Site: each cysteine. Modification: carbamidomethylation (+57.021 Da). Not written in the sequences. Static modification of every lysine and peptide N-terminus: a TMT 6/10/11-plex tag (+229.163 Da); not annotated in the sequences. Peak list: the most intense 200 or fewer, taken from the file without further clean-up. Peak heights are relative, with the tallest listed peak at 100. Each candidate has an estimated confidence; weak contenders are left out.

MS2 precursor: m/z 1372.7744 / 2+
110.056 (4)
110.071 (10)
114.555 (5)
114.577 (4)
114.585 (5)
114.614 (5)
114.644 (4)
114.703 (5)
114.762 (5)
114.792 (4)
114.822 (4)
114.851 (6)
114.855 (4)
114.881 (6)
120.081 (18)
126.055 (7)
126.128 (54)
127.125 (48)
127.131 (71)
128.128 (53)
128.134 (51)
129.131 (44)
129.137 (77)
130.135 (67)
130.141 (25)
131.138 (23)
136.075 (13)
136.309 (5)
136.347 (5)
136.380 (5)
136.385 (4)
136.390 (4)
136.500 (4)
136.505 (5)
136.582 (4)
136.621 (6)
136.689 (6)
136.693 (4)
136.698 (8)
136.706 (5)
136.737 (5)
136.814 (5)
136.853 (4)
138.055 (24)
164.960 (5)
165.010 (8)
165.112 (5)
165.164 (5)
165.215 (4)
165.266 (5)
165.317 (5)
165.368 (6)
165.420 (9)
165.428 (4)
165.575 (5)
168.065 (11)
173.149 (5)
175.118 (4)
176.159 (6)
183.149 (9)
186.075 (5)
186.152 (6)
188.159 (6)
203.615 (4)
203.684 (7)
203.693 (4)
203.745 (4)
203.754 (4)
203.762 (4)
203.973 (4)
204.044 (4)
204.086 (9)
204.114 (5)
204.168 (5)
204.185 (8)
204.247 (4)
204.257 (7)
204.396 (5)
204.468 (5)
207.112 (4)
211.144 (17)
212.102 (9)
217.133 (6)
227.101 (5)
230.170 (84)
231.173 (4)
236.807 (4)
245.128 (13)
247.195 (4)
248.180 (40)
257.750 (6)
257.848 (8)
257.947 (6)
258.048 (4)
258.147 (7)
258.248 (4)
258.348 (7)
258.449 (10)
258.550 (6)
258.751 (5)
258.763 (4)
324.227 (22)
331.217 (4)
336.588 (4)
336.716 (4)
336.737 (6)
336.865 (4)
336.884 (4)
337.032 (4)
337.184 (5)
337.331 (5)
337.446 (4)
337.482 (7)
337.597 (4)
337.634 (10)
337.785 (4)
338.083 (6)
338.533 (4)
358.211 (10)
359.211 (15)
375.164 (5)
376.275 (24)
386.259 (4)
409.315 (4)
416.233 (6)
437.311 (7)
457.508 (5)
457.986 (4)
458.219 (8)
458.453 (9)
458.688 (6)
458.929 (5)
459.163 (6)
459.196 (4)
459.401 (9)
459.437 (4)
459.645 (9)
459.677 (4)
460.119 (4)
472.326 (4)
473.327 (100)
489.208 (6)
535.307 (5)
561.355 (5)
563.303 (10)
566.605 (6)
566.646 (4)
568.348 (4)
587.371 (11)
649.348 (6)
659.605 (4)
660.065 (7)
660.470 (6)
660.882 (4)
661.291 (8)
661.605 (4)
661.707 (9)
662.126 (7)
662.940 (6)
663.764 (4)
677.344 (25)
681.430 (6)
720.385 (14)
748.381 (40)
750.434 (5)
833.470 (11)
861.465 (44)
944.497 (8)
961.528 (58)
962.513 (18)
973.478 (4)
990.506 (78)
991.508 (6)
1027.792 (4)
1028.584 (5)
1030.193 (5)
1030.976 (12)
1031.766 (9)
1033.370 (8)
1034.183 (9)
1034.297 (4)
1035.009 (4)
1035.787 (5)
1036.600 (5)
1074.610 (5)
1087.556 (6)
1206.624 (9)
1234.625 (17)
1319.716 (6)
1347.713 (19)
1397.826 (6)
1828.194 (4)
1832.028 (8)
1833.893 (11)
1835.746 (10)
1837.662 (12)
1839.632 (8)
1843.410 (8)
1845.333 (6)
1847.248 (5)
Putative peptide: EGFNALEPFLPILIPNYNPK
Confidence: 99%
Modifications: only the fixed ones | Elemental formula: C126[13C]8H204N26[15N]2O33 | Theoretical neutral mass: 2743.5355 Da | Intensity explained: 57% | Protein's organism: Mus musculus | Precursor neutral mass: 2743.534 Da
Peak identities: 120.081: imm(F), 126.128: tag reporter, 127.125: tag reporter, 127.131: tag reporter, 128.128: tag reporter, 128.134: tag reporter, 129.131: tag reporter, 129.137: tag reporter, 130.135: tag reporter, 130.141: tag reporter, 131.138: tag reporter, 136.075: imm(Y), 230.170: tag ion, 231.173: tag ion 13C, 324.227: internal LPI, 331.217: a1, 358.211: internal PFL, 359.211: b1, 375.164: internal PNY, 376.275: y1, 416.233: b2, 437.311: internal LPIL, 473.327: y2, 489.208: internal PNYN, 535.307: a3, 563.303: b3, 568.348: internal PFLPI, 587.371: y3, 649.348: a4, 677.344: b4, 681.430: internal PFLPIL, 720.385: a5, 748.381: b5, 750.434: y4, 833.470: a6, 861.465: b6, 944.497: y6-NH3, 961.528: y6, 962.513: a7, 973.478: b7-NH3, 990.506: b7, 991.508: b7 13C, 1074.610: y7, 1087.556: b8, 1234.625: b9, 1319.716: a10, 1347.713: b10, 1397.826: y10

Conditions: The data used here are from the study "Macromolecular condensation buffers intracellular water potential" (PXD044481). Species: Mus musculus. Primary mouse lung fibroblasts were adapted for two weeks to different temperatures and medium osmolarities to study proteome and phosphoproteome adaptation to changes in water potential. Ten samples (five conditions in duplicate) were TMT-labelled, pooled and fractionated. Digestion protease: trypsin. Mass spectrometer: Q Exactive. Fragmentation method: HCD.